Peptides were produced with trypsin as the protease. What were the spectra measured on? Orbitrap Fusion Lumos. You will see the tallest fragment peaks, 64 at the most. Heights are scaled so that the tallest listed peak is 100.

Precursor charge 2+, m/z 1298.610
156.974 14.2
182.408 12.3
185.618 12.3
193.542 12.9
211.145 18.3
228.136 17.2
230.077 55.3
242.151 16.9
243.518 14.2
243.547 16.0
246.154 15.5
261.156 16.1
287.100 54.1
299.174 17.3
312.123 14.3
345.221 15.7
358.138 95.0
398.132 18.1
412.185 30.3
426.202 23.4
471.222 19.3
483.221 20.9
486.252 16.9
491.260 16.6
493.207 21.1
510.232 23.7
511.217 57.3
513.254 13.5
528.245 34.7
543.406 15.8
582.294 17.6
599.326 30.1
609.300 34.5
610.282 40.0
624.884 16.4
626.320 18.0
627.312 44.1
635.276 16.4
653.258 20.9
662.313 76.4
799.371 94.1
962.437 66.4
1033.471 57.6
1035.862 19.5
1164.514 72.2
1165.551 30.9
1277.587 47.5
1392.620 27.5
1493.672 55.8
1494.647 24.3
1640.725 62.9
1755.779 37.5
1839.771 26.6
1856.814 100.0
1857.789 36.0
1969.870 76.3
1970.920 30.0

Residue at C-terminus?
It is lysine (K).

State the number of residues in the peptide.
Peptide length = 25 residues.

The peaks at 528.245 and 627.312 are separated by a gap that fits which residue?
The gap amounts to 99.067; the matching residue is valine (V) at residue mass 99.068.

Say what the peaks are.
y7 662.31; y8 799.37; y9 962.44; y10 1033.47; y11 1164.51; y12 1277.59; y13 1392.62; y14 1493.67; y15 1640.73; y16 1755.78; y17 1856.81; b2 230.08; b3 287.10; b4 358.14; b5 471.22; b6 528.25; b7 627.31; y17-NH3 1839.77; b6-H2O 510.23; b6-NH3 511.22; b7-H2O 609.30; b7-NH3 610.28; internal GAL 242.15; internal GALG 299.17

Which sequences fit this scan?
NDGALGVITDFTDIMAYHGNSAADK
Assignment confidence: 99%

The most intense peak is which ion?
The peak at m/z 1856.814 comes from y17, that is, the last 17 residues (TDFTDIMAYHGNSAADK), charge 1+.